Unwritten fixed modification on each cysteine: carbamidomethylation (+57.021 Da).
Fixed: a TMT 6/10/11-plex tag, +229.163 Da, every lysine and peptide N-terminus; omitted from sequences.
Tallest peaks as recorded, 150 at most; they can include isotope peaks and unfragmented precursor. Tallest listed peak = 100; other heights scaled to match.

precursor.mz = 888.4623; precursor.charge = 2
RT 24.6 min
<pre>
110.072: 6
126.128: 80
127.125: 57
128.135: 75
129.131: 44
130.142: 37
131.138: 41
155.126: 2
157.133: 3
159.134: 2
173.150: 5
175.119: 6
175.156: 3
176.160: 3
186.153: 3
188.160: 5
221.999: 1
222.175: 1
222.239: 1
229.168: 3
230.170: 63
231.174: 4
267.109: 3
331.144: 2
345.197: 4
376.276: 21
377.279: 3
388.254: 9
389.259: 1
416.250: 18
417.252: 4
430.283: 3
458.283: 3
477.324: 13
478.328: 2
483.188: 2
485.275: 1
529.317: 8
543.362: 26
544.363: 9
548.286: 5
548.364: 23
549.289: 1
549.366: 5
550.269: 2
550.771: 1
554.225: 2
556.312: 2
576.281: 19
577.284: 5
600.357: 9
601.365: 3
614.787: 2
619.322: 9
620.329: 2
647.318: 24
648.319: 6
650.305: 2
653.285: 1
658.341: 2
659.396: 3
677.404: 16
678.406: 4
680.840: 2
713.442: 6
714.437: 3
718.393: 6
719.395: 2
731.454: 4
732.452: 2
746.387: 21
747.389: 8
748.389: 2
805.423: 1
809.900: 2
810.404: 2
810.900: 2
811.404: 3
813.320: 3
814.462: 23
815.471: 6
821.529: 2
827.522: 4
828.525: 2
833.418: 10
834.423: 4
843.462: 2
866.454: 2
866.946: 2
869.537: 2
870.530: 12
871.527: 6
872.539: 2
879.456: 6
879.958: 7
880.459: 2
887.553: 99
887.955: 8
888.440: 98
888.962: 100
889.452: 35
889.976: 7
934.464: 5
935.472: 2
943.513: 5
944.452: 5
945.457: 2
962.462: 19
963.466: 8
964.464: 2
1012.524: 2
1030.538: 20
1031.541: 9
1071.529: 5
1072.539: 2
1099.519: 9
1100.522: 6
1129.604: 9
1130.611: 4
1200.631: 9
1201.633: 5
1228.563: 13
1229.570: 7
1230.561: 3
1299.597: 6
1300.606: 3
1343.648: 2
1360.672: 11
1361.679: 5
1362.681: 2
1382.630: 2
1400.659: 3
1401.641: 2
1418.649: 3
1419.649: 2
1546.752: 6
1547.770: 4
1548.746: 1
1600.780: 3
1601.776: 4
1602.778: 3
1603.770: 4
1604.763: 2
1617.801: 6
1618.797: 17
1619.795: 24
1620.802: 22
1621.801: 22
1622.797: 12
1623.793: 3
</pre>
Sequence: WCAVSEHEATK - secure
PTMs: only the fixed ones | Chemical formula: C72[13C]8H124N18[15N]2O23S | Calculated mass: 1774.9078 Da | Backbone bonds with an ion: 10 of 10 | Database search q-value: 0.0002 | Neutral mass: 1774.910 Da
Annotation: imm(H) at 110.072, reporter ion at 126.128, reporter ion at 127.125, reporter ion at 128.135, reporter ion at 129.131, reporter ion at 130.142, reporter ion at 131.138, cleaved tag at 230.170, cleaved tag isotope at 231.174, int(EH) at 267.109, int(CAV) at 331.144, y1 at 376.276, y1 isotope at 377.279, a1 at 388.254, a1 isotope at 389.259, b1 at 416.250, b1 isotope at 417.252, y2 at 477.324, y2 isotope at 478.328, int(SEHE) at 483.188, a2 at 548.286, y3 at 548.364, a2 isotope at 549.289, y3 isotope at 549.366, b7++ at 550.269, b7++ isotope at 550.771, b2 at 576.281, b2 isotope at 577.284, b8++ at 614.787, a3 at 619.322, a3 isotope at 620.329, b3 at 647.318, b3 isotope at 648.319, b9++ at 650.305, y4-H2O at 659.396, y4 at 677.404, y4 isotope at 678.406, y10++ at 680.840, a4 at 718.393, a4 isotope at 719.395, b4 at 746.387, b4 isotope at 747.389, b4 2nd isotope at 748.389, a5 at 805.423, y5 at 814.462, y5 isotope at 815.471, b5 at 833.418, b5 isotope at 834.423, precursor-H2O++ at 879.456, precursor-H2O++ isotope at 879.958, precursor-H2O++ 2nd isotope at 880.459, a6 at 934.464, a6 isotope at 935.472, y6 at 943.513, b6-H2O at 944.452, b6-H2O isotope at 945.457, b6 at 962.462, b6 isotope at 963.466, b6 2nd isotope at 964.464, y7-H2O at 1012.524, y7 at 1030.538, y7 isotope at 1031.541, a7 at 1071.529, a7 isotope at 1072.539, b7 at 1099.519, b7 isotope at 1100.522, y8 at 1129.604, y8 isotope at 1130.611, b8 at 1228.563, b8 isotope at 1229.570, b9 at 1299.597, b9 isotope at 1300.606, y10-NH3 at 1343.648, y10 at 1360.672, y10 isotope at 1361.679, y10 2nd isotope at 1362.681, b10-H2O at 1382.630, b10 at 1400.659

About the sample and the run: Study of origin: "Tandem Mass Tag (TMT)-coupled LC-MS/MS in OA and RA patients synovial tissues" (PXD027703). The analysed material came from Homo sapiens. Sample details: run type: fraction series; material: synovial tissue; mixed groups: rheumatoid arthritis pools and osteoarthritis pools; extract: high pH reversed-phase peptide fraction. Proteolytic enzyme: trypsin. Peptides were fragmented with HCD and the spectra were recorded on Q Exactive.